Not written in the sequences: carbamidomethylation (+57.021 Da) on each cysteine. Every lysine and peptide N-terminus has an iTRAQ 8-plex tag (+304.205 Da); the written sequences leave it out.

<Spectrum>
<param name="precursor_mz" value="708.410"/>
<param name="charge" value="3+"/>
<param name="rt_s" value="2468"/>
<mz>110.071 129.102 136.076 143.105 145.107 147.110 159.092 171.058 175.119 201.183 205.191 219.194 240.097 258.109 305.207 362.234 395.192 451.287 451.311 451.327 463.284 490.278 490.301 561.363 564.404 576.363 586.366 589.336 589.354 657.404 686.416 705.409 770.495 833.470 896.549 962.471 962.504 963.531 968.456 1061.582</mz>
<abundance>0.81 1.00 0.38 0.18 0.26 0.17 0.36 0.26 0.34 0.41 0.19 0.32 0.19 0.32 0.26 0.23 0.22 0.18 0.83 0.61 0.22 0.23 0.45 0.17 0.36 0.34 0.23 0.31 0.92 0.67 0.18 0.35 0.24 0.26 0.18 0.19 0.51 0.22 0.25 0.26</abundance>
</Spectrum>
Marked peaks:
451.311,y1+ +K
564.404,y2+ +L
362.234,b1+ +G
463.284,b2+ +T
576.363,b3+ +L
705.409,b4+ +E
833.470,b5+ +Q
962.504,b6+ +E
1061.582,b7+ +V
Proposed sequence: GTLEQEVQELQLK - 99%
Modified residues: only the fixed ones
Calculated mass: 2122.2095 Da
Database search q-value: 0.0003
From protein: ELK domain-containing protein (AKAP9, A0ABI7WJN9)
Species: Felis catus
Precursor neutral mass: 2122.208 Da

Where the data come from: Source species: Felis catus. Sample details: time: 7 days post-infection. The peptides come from proteins digested with trypsin. The experiment used TripleTOF 5600 as its mass spectrometer.